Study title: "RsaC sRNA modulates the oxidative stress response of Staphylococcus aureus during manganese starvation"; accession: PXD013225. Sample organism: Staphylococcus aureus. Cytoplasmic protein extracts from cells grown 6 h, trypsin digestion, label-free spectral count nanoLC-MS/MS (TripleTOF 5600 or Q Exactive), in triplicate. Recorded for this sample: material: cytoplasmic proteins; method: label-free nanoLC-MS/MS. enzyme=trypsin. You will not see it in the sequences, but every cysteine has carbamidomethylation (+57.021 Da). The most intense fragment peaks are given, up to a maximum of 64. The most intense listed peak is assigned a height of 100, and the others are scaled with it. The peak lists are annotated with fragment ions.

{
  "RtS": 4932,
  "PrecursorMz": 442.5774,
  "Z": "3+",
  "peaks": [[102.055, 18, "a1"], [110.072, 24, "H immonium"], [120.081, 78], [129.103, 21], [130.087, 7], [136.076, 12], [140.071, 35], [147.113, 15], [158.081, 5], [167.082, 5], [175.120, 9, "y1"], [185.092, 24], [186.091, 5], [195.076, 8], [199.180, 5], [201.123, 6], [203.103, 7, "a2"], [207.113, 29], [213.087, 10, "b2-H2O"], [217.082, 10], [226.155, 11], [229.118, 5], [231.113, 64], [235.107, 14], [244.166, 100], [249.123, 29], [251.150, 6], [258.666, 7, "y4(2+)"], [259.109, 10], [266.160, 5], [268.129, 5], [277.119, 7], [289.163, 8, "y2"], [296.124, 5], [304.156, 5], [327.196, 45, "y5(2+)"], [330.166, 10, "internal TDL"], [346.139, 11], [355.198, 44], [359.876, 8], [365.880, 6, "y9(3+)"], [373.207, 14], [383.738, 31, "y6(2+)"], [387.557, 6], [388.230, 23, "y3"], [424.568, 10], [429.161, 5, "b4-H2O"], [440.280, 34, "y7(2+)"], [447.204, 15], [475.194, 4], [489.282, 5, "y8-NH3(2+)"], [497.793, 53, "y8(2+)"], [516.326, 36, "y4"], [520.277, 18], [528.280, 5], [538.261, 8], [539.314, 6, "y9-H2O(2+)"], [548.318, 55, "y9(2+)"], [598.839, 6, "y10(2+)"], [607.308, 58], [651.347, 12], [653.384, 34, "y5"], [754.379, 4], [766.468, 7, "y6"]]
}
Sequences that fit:
  ETTDLLHKVNR, almost certain, 99%
PTMs: none
Formula: C56H96N18O19
Theoretical neutral mass: 1324.7099 Da
Explained intensity: 37%
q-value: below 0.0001
Source protein: UPF0478 protein SAV1739 (SAV1739, Q99TC5)
Location: 54-64
Neutral mass: 1324.710 Da